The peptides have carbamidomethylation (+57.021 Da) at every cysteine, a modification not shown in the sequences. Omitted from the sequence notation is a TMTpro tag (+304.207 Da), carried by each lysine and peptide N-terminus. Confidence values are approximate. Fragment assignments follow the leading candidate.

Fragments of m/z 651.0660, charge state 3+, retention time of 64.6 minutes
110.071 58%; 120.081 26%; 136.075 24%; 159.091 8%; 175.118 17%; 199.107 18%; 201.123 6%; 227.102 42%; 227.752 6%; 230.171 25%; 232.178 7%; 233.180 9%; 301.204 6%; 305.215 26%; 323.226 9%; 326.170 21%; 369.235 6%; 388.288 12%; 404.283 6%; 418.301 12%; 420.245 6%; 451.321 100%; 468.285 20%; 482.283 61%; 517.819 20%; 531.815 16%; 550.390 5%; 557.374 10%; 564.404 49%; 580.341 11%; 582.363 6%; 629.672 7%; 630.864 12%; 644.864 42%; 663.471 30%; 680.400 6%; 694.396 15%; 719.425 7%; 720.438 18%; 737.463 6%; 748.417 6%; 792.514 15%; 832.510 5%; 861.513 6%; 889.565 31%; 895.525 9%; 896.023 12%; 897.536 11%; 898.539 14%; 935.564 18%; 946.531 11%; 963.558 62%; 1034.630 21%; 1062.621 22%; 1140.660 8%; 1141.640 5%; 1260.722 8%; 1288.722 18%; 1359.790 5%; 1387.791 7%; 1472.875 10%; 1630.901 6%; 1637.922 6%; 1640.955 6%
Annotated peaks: imm Y (136.08) | int. PE-CO (199.11) | int. PE (227.10) | whole tag (305.22) | int. PEV (326.17) | b3++ (369.24) | y1 (451.32) | b5++ (482.28) | b6++ (531.82) | b2-NH3 (557.37) | y2 (564.40) | b7++ (580.34) | b8++ (644.86) | y3 (663.47) | y9-H2O++ (680.40) | b9++ (694.40) | b3-NH3 (720.44) | b3 (737.46) | y4 (792.51) | y5 (889.57) | a5 (935.56) | b5-NH3 (946.53) | b5 (963.56) | a6 (1034.63) | b6 (1062.62) | a8 (1260.72) | b8 (1288.72) | y9-H2O (1359.79) | b9 (1387.79) | y10-H2O (1472.88)
Proposed peptide: RLYPEVPEVLK (0.98)
Formula: C79[13C]14H153N17[15N]4O23; Calculated monoisotopic mass: 1950.1799 Da; Precursor error: -1.9 ppm; Bonds covered: 7 of 10; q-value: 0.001; From protein: Magnesium-dependent phosphatase 1 (MDP1, Q86V88); Protein positions: 46-56; Observed mass: 1950.176 Da; Peptide ends: one end was not made by the enzyme

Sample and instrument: Sample from Homo sapiens. Conditions of this sample: material: cells. The peptides result from digestion with trypsin. Fragmentation method: HCD.